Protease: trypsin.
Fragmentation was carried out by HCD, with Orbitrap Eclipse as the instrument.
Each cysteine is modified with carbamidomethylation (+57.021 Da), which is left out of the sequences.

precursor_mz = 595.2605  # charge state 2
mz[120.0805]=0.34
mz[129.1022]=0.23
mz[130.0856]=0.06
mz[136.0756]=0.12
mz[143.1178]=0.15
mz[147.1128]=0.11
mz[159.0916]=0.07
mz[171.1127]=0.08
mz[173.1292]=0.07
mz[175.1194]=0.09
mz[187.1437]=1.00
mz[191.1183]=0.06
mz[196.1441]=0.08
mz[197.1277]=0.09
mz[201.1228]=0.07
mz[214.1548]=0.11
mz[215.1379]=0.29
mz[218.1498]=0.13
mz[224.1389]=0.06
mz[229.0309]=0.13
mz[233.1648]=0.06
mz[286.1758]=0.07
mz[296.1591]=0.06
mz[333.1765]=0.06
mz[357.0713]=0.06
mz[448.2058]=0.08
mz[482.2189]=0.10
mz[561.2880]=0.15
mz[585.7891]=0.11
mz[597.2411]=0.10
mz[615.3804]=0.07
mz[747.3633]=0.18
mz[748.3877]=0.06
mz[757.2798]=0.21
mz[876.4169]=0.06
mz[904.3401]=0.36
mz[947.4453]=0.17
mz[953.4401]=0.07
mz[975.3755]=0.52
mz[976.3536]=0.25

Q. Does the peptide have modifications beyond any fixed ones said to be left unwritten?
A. Negative.

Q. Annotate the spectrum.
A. 175.1194 y1, 482.2189 y3, 597.2411 y4, 757.2798 y5, 904.3401 y6, 975.3755 y7, 215.1379 b2, 286.1758 b3, 197.1277 b2-H2O, 187.1437 a2, 120.0805 imm. F

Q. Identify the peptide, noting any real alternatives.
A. TLAFCDFCR - 0.99

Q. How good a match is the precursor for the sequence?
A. By calculation the m/z is 595.2601, which means an error of +0.7 ppm.

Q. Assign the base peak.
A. m/z: 187.1437 | Ion: a2 | Description: the first 2 residues (TL), charge 1+, minus CO